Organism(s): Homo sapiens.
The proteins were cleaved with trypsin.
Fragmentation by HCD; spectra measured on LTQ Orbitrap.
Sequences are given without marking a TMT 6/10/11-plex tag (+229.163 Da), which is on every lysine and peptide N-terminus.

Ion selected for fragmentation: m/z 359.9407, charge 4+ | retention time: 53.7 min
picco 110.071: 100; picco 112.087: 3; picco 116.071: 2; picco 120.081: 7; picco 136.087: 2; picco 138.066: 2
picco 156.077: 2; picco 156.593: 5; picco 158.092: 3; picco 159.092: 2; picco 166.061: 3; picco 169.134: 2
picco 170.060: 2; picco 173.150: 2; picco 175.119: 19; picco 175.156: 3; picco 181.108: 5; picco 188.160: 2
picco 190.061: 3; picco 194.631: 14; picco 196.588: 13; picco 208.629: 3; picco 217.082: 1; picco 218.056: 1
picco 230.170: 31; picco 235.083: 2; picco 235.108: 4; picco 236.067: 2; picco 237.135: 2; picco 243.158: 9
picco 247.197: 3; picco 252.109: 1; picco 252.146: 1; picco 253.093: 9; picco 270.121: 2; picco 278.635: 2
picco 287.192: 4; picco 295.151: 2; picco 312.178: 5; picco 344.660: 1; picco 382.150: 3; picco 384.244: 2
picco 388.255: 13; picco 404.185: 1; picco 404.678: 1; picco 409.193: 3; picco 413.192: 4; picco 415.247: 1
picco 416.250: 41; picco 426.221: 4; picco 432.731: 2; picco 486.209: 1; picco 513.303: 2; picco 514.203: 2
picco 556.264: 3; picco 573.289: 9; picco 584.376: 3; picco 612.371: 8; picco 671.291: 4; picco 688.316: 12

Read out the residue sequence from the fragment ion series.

Precursor: m/z 359.9407; charge: 4+; neutral mass: 1435.734 Da.

y series, read from the C-terminus, starting from water plus a proton (19.018):
y1 175.119: +156.101 = R
y2 312.178: +137.059 = H
y3 426.221: +114.043 = N
y4 573.289: +147.068 = F
y5 688.316: +115.027 = D
MH+ - last y ion: 748.42 = a stretch of undetermined residues

b ladder from the N-terminus, baseline proton = 1.007:
b1 416.250: +415.243 = W with the terminal +229.16
b2 513.303: +97.053 = P
b3 612.371: +99.068 = V

Between the cleavages of b 612.371 and y 688.316, by the precursor mass: 137.06 = H

Assigned peptide WPVHDFNHR, theoretical mass 1435.731 Da.

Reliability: 99%
Assigned peaks: y1 at 175.119, y2 at 312.178, y2^2+ at 156.593, y3 at 426.221, y4 at 573.289, y5 at 688.316, y5^2+ at 344.660, y6^2+ at 413.192, b1 at 416.250, b2 at 513.303, b3 at 612.371, b5^2+ at 432.731, y1-NH3 at 158.092, y2-NH3 at 295.151, y3-NH3 at 409.193, y4-NH3 at 556.264, y4-NH3^2+ at 278.635, y5-NH3 at 671.291, y6-H2O^2+ at 404.185, y6-NH3^2+ at 404.678, a1 at 388.255, a3 at 584.376, int. VH at 237.135, int. NH at 252.109, int. HD at 253.093, int. HDFN at 514.203, imm(H) at 110.071, imm(R-NH3) at 112.087, imm(F) at 120.081, imm(W) at 159.092, tag ion at 230.170